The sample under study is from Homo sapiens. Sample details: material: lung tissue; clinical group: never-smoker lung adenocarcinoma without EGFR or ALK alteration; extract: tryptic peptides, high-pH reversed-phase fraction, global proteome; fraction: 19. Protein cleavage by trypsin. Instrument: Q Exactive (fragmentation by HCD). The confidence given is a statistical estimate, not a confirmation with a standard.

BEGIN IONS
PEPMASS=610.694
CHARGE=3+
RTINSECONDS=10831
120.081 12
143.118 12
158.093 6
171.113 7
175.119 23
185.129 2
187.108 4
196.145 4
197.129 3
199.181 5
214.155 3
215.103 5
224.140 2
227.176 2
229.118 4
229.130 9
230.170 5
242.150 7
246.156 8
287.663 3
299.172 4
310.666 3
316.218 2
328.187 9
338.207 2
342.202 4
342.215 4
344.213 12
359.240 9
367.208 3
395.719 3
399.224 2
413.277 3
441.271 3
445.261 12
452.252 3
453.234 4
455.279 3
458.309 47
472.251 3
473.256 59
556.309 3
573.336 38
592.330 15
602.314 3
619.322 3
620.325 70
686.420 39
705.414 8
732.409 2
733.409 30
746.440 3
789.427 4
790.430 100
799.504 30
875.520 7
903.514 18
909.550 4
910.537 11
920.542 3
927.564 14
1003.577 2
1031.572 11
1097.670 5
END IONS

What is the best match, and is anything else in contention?
[TMT6plex]-NEFIGLQLLDVLAR, 0.99

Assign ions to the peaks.
b5 at 790.430; b3 at 620.325; b2 at 473.256; y4 at 458.309; y6 at 686.420; y5 at 573.336; y7 at 799.504; b4 at 733.409; y1 at 175.119; b6 at 903.514; a3 at 592.330; y8 at 927.564; imm. F at 120.081; a2 at 445.261; b1 at 344.213; internal IG-28 at 143.118; b7 at 1031.572; y8-17 at 910.537; y2-17 at 229.130; y3 at 359.240; internal LDV at 328.187; a4 at 705.414; y2 at 246.156; a6 at 875.520; internal IG at 171.113; internal LQ at 242.150; y1-17 at 158.093; internal DV at 215.103; cleaved tag at 230.170; y10 at 1097.670; internal LL-28 at 199.181; internal LLD at 342.202; internal LD at 229.118; y3-17 at 342.215; internal GLQ at 299.172; y8-18 at 909.550; internal DV-28 at 187.108; internal LQ-28 at 214.155; y8-18^2 at 455.279; y5-17 at 556.309; b3-18 at 602.314; internal LLDV at 441.271; internal LL at 227.176; a1 at 316.218; internal LA at 185.129; internal DVLA at 399.224; a7 at 1003.577